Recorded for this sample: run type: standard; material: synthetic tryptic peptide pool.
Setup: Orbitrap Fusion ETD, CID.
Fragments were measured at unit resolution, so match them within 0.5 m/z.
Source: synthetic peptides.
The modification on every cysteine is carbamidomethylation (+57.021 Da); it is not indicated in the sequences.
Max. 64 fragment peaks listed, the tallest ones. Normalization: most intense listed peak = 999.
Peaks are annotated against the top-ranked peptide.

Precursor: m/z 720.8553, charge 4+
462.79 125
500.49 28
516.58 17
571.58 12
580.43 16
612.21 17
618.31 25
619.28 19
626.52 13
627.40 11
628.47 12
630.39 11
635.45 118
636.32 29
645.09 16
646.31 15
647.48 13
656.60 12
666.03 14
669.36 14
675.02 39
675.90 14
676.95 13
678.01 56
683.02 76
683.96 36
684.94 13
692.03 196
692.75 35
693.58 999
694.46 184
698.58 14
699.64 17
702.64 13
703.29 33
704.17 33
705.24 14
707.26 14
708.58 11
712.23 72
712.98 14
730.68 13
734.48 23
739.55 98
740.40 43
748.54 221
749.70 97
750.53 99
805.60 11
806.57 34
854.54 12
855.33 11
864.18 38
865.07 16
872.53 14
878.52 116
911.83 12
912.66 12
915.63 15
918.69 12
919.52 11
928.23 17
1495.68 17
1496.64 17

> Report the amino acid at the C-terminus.
R, that is, arginine.

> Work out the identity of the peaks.
618.31 = y5, 693.58 = y12²⁺, 462.79 = y12³⁺, 500.49 = y13³⁺, 806.57 = y14²⁺, 864.18 = y15²⁺, 878.52 = y23³⁺, 635.45 = b11²⁺, 692.03 = b12²⁺, 748.54 = b13²⁺, 683.02 = b12-H2O²⁺, 739.55 = b13-H2O²⁺

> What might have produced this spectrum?
FTAM(ox)SSHFTQDLLPEQGIQDAFPKR [99%]

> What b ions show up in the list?
b11, b12 and b13.